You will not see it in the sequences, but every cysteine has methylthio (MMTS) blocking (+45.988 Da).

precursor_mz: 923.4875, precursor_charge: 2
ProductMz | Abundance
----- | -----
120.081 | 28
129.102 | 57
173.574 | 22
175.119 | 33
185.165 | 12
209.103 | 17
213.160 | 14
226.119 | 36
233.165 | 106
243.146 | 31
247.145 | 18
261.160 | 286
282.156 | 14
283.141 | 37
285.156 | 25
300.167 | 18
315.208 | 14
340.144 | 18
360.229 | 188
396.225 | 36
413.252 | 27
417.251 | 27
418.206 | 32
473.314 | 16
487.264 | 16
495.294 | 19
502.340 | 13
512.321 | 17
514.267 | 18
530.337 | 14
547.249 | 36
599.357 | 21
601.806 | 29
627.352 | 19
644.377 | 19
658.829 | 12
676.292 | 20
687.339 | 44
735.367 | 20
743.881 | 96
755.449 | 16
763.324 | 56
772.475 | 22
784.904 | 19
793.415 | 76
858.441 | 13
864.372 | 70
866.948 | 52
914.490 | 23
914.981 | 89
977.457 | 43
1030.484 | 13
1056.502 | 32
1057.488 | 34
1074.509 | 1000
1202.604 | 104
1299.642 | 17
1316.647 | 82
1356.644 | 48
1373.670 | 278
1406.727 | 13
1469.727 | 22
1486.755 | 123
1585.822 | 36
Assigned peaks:
175.12  y1
418.21  y3
547.25  y4
676.29  y5
763.32  y6
864.37  y7
977.46  y8
1074.51  y9
1202.60  y10
601.81  y10++
1316.65  y11
658.83  y11++
1373.67  y12
687.34  y12++
1486.76  y13
743.88  y13++
1585.82  y14
793.42  y14++
866.95  y15++
261.16  b2
360.23  b3
473.31  b4
530.34  b5
644.38  b6
772.48  b7
1056.50  y9-H2O
1057.49  y9-NH3
1356.64  y12-NH3
1469.73  y13-NH3
735.37  y13-NH3++
784.90  y14-NH3++
858.44  y15-NH3++
512.32  b5-H2O
627.35  b6-NH3
755.45  b7-NH3
233.17  a2
502.34  a5
914.49  precursor-H2O++
914.98  precursor-NH3++
185.17  internal VL-CO
213.16  internal VL
243.15  internal NK
247.15  internal FV
285.16  internal LGN
300.17  internal GNK
413.25  internal LGNK
417.25  internal FVLG
120.08  immonium F
Likeliest peptide: IFVLGNKPLTSEENER
Probability: 0.99
Could also be: none
Elemental formula: C81H132N22O27
Monoisotopic mass: 1844.9632 Da
Bonds covered: 14 of 15
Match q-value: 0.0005
Order not shown by the fragments: N14-E15

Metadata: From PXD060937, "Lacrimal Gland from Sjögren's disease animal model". This sample is of Mus musculus origin. The study compares the lacrimal gland proteome of a mouse model of Sjögren's disease and aqueous-deficient dry eye with wild-type control mice. Lacrimal glands from 38-week-old male NOD-derived NOR/LtJ mice and age- and sex-matched BALB/c controls were analysed by label-free quantitative proteomics. Sample conditions: material: lacrimal gland; strain: BALB/c; health: healthy control; time: 38 weeks of age; extract: urea lysate, S-Trap tryptic digest. Digest: trypsin. Fragment spectra were generated by HCD and measured on Orbitrap Fusion ETD.